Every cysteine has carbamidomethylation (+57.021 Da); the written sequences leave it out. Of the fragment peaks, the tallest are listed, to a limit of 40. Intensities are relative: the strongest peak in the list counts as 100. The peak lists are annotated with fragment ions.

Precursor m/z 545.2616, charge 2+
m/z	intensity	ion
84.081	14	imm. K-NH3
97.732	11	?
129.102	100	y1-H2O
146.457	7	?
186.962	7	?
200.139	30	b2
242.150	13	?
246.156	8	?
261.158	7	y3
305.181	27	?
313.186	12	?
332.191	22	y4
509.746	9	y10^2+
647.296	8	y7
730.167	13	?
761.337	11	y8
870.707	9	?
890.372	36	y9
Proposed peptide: AKENAEDAGGK, confident
Modified residues: none
Chemical formula: C43H72N14O19
Calculated monoisotopic mass: 1088.5098 Da
Mass error: -1.1 ppm
Share of listed intensity explained: 69%
Backbone bonds with an ion: 6 of 10
Species: Homo sapiens
Measured neutral mass: 1088.509 Da
Residues whose order the peaks leave open: A5-D7, G9-K11

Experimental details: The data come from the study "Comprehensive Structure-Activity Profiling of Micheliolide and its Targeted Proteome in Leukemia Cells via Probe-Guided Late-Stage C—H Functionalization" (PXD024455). Derived from Homo sapiens. Recorded for this sample: strain: M9-ENL1; material: cell lysate; extract: neutravidin pull-down with biotinylated micheliolide probe. Protease for the digest: trypsin. MS2 spectra: HCD, acquired on Q Exactive Plus.